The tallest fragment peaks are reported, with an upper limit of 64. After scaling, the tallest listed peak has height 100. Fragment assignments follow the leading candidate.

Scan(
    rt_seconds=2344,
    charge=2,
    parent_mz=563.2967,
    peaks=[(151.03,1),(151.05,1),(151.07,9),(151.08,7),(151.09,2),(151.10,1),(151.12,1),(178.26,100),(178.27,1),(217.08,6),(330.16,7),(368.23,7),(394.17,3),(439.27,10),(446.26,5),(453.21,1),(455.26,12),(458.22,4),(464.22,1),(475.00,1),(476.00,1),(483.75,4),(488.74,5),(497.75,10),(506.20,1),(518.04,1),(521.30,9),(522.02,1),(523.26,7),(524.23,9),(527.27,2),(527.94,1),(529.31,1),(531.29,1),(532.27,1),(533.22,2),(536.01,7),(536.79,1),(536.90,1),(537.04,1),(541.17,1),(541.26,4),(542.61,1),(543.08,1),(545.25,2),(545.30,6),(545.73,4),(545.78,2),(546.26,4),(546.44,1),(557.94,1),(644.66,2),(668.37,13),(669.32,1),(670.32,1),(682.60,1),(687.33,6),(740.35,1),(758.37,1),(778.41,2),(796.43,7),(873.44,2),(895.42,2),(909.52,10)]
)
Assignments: 368.23 is y3 | 439.27 is y4 | 668.37 is y6 | 796.43 is y7 | 909.52 is y8 | 455.26 is y8 2+ | 217.08 is b2 | 330.16 is b3 | 458.22 is b4 | 687.33 is b6 | 758.37 is b7 | 895.42 is b8 | 497.75 is b9 2+ | 446.26 is y8-H2O 2+ | 541.26 is b5-H2O | 669.32 is b6-H2O | 740.35 is b7-H2O | 488.74 is b9-H2O 2+
Match: SELQTQAHVI (firm)
Modifications: none
Formula: C48H80N14O17
Theoretical neutral mass: 1124.5826 Da
Matched intensity: 34%
Bonds covered: 7 of 9
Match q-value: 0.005
Taxon: Homo sapiens
Precursor neutral mass: 1124.579 Da

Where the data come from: Species: Homo sapiens. Conditions of this sample: material: brain tumor tissue; clinical group: medulloblastoma; extract: HLA class I immunoprecipitation (W6/32). Data were acquired on peptides that had not been treated with a protease. Setup: Orbitrap Fusion Lumos, CID.